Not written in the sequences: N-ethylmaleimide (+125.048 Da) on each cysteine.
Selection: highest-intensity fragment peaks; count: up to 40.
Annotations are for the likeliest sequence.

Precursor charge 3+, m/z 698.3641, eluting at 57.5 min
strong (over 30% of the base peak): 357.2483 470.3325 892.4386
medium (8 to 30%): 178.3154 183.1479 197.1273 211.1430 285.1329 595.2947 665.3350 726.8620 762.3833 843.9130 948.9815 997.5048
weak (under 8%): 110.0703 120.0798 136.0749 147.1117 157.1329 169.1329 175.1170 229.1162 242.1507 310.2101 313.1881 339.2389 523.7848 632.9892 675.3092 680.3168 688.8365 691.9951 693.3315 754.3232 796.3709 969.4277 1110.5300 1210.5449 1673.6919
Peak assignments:
- y1 +R, 175.1170
- y9 2+, 523.7848
- y13 2+, 726.8620
- y14 2+ +A, 762.3833
- y15 2+ +Y, 843.9130
- y16 2+ +P, 892.4386
- y16 3+, 595.2947
- y17 2+ +L, 948.9815
- y17 3+, 632.9892
- y18 2+ +P, 997.5048
- y18 3+, 665.3350
- b2 +VP, 197.1273
- b3 +L, 310.2101
- a2, 169.1329
- internal PL-CO, 183.1479
- internal PL, 211.1430
- immonium Y, 136.0749
Sequence: VPLPYAYAGDGTYVPPTRR 0.90
Formula: C97H145N25O27; Observed mass: 2092.070 Da; Order not fixed by the main ion series: Y7-D10, G11-R18

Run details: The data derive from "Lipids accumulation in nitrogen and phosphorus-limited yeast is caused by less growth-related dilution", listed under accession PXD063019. Organisms in this study: Yarrowia lipolytica and Rhodotorula toruloides. Conditions of this sample: strain: IFO0880; material: cells; method: label-free data-dependent acquisition, Orbitrap Fusion Lumos. Digestion enzyme: trypsin. The data were collected using HCD fragmentation.